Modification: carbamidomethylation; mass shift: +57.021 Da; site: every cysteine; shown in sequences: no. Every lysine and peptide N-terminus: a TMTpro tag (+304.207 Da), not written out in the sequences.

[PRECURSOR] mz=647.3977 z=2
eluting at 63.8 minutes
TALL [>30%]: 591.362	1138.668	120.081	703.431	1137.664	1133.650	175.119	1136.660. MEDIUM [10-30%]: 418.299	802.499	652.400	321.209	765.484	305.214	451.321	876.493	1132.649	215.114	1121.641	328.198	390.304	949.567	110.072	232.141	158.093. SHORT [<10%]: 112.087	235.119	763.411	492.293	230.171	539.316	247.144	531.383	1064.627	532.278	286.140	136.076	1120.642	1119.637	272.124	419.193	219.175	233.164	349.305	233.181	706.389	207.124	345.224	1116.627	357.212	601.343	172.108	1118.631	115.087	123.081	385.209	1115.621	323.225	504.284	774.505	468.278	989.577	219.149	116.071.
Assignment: ILGDVFIGR
Assignment confidence: high, 99%
Alternative assignments: n/a
Elemental formula: C54[13C]7H101N13[15N]2O15
Error: +2.4 ppm
Bond coverage: 8 of 8
Observed mass: 1292.781 Da
Peptide ends: one end was not made by the enzyme
Order not shown by the fragments: none
Fragment matches: y5 at 591.362; immonium F at 120.081; b4 at 703.431; y1 at 175.119; b1 at 418.299; b5 at 802.499; tag ion at 305.214; y8 at 876.493; y2-17 at 215.114; y3-17 at 328.198; a1 at 390.304; b6 at 949.567; y2 at 232.141; y1-17 at 158.093; immonium R-17 at 112.087; y7 at 763.411; y4 at 492.293; int(VF) at 247.144; b2 at 531.383; int(LGD) at 286.140; int(GDV) at 272.124; int(GDVF) at 419.193; y6 at 706.389; y3 at 345.224; int(LGDV) at 385.209; a5 at 774.505; int(VF-28) at 219.149

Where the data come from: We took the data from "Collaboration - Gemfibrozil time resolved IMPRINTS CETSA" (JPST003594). The sample was prepared from Homo sapiens. Experimental condition: strain: PC3; fraction: 18. The proteins were cleaved with trypsin. Instrument: Q Exactive (fragmentation by HCD).